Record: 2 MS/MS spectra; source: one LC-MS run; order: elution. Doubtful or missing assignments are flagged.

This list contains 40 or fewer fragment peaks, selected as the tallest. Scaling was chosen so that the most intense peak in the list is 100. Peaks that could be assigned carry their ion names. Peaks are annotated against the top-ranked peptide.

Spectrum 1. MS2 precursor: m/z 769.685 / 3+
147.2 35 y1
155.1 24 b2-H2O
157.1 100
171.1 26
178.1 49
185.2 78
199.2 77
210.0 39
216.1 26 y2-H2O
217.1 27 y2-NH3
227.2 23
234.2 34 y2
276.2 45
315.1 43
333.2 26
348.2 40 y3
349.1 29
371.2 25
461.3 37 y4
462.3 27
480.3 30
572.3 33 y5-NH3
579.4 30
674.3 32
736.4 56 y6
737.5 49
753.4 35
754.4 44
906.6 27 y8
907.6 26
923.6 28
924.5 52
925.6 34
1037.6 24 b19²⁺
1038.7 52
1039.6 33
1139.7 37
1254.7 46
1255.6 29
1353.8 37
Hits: {"ATN[Deamidated]YNPGSESTDYGIFQINSK": 0.40, "ATNYN[Deamidated]PGSESTDYGIFQINSK": 0.30, "ATNYNPGSESTDYGIFQ[Deamidated]INSK": 0.05}

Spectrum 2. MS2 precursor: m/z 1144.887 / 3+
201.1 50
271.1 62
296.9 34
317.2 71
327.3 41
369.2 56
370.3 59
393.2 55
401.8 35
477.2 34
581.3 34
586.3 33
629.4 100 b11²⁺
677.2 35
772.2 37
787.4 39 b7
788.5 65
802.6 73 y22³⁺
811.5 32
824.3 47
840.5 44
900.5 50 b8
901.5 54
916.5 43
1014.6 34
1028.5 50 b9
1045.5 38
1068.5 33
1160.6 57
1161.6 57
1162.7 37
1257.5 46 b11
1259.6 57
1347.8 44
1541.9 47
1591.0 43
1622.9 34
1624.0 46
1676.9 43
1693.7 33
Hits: {"KDPEGLFLQDNIVAEFSVDENGH[Carbamidomethyl]MSATAKGR": 0.15, "KDPEGLFLQDNIVAEFSVDENGHM[Carbamidomethyl]SATAKGR": 0.15}

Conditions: Cleavage enzyme: trypsin. These are HCD spectra. Fragment tolerance: 0.5 m/z.